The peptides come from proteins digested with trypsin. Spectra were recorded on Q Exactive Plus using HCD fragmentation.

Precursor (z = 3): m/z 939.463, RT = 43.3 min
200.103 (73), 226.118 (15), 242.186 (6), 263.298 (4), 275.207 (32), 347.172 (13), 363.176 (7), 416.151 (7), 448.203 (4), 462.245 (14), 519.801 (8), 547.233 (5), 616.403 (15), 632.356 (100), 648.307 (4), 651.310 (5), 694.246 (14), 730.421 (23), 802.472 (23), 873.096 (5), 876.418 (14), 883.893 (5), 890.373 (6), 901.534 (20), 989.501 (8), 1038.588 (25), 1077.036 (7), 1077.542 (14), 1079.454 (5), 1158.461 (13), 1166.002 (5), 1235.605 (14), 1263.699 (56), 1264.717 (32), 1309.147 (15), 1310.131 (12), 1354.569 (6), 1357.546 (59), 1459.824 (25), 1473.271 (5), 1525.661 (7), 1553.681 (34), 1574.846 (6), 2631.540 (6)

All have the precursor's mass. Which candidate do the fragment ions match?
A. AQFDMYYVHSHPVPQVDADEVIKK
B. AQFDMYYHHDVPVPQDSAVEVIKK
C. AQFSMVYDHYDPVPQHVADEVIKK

Candidate C. Ion types: b and y; matched: 8 for A, 6 for B and 19 for C.

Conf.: firm
Ions assigned:
275.207  y2 +KK
616.403  y5 +EVI
802.472  y7 +AD
901.534  y8 +V
1038.588  y9 +H
519.801  y9(2+)
1263.699  y11 +PQ
632.356  y11(2+)
1459.824  y13 +PV
730.421  y13(2+)
1574.846  y14 +D
1077.036  y18(2+)
1235.605  y21(2+) +SMV
1309.147  y22(2+) +F
873.096  y22(3+)
200.103  b2 +AQ
347.172  b3 +F
1079.454  b9
1357.546  b11 +YD
1553.681  b13 +PV
547.233  b5-H2O
226.118  int. PQ
242.186  int. IK
363.176  int. PQH
462.245  int. VPQH
648.307  int. PQHVAD
1077.542  y18(2+) isotope